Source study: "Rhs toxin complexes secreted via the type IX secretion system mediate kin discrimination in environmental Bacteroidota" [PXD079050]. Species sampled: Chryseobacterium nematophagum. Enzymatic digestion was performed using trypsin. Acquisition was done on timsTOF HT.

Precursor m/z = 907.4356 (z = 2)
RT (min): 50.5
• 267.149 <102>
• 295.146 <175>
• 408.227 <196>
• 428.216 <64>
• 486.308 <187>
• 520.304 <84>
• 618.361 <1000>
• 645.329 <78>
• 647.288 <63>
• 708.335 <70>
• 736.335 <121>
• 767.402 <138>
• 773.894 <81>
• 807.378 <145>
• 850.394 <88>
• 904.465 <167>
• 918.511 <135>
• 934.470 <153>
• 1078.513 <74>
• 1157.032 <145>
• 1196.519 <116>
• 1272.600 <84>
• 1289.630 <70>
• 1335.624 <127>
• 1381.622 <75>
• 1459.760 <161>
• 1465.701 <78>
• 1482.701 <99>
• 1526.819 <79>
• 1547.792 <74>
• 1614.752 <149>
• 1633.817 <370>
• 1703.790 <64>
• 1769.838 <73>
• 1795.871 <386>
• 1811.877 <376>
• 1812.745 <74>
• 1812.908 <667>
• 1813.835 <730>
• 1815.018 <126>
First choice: SLMFGEAC[Carbamidomethyl]SNVPIFKN, 0.90
Elemental formula: C80H124N20O24S2
Theoretical neutral mass: 1812.8539 Da
Bonds covered: 7 of 15
Protein match: DUF2480 family protein (D1631_17490, A0A3M7L9F6)
What each peak is: 408.227: y3; 486.308: int. PIFK; 618.361: y5; 647.288: b6-H2O; 736.335: b7; 807.378: y14(2+); 918.511: y8; 1196.519: b11; 1335.624: y12; 1465.701: y13-NH3; 1482.701: y13